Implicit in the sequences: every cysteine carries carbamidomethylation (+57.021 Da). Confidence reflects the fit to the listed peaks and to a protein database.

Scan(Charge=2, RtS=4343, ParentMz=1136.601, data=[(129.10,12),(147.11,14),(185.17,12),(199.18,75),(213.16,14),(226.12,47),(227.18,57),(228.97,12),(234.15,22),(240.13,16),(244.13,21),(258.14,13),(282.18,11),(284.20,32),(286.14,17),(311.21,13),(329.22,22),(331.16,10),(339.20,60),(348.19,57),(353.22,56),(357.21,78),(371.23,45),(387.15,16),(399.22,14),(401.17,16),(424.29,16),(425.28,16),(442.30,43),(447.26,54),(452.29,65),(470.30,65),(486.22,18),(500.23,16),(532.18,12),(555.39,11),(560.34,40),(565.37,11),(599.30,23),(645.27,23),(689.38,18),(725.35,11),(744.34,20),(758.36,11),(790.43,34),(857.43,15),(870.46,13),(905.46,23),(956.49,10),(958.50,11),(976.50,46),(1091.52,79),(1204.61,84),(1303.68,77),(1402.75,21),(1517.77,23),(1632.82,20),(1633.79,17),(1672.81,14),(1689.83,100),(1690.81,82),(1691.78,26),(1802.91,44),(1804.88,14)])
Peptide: IIGSVIGDDVVIDADTEIVNSK
Est. probability: 99%
Modifications: none; Elemental formula: C98H166N24O37; Matched intensity: 75%; Order taken from the database: G7-D8
Fragment assignments: y1-H2O 129.10 | y1 147.11 | VI-CO internal 185.17 | a2 199.18 | VI internal 213.16 | GSV-H2O internal 226.12 | b2 227.18 | y2 234.15 | IGS-H2O internal 240.13 | GSV internal 244.13 | IGS internal 258.14 | b3 284.20 | IGD internal 286.14 | y3-NH3 331.16 | y3 348.19 | b4-H2O 353.22 | IGSV internal 357.21 | b4 371.23 | GDDV internal 387.15 | VIDA internal 399.22 | IGDD internal 401.17 | a5 442.30 | y4 447.26 | b5-H2O 452.29 | b5 470.30 | y5 560.34 | b6-H2O 565.37 | y6 689.38 | y7 790.43 | b9 870.46 | y8 905.46 | y9 976.50 | y10 1091.52 | y11 1204.61 | y12 1303.68 | y13 1402.75 | y14 1517.77 | y16 1689.83 | y17 1802.91

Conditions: Sample details: organism: Metallosphaera javensis; material: whole cells; treatment: none (host monoculture). Cleaved with trypsin. Instrument: Orbitrap Exploris 480, HCD.